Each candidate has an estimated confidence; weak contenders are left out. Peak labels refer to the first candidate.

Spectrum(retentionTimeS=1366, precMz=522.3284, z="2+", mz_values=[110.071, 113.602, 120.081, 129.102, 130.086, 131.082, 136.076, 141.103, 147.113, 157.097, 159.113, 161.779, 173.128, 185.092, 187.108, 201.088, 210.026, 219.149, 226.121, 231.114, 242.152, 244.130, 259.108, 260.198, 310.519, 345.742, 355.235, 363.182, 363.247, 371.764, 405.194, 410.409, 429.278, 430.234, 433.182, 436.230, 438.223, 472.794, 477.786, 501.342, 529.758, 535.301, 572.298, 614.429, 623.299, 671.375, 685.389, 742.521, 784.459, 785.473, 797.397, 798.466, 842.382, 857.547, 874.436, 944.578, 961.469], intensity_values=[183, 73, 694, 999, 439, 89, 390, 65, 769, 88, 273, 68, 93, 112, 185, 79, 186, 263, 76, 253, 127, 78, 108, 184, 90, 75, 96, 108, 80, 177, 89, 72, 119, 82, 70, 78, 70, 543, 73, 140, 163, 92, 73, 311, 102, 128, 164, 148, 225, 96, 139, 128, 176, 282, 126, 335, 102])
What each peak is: 147.113 is y1 +K, 260.198 is y2 +I, 501.342 is y4 +QL, 614.429 is y5 +I, 742.521 is y6 +K, 371.764 is y6^2, 857.547 is y7 +D, 429.278 is y7^2, 944.578 is y8 +S, 472.794 is y8^2, 187.108 is b2 +VS, 430.234 is b4 +DK, 671.375 is b6 +IQ, 784.459 is b7 +L, 129.102 is y1-H2O, 130.086 is y1-NH3, 363.247 is y6-NH3^2, 159.113 is a2, 242.152 is IQ internal, 244.130 is DK internal, 355.235 is IQL internal
Leading candidate: VSDKIQLIK [99%]
Formula: C47H86N12O14; Theoretical neutral mass: 1042.6386 Da; Error: +3.4 ppm; Explained intensity: 54%; Backbone bonds with an ion: 8 of 8; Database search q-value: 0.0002; Observed mass: 1042.642 Da; Stretches of unproven order: none

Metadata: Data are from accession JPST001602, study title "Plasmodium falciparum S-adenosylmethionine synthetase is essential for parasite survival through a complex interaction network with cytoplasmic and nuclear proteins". Recorded for this sample: organism: Plasmodium falciparum; strain: NF54; extract: streptavidin pull-down of biotinylated proteins; method: nanoLC-MS/MS Orbitrap Exploris 480 DDA positive mode. Digestion protease: trypsin. For these spectra the fragmentation method was HCD.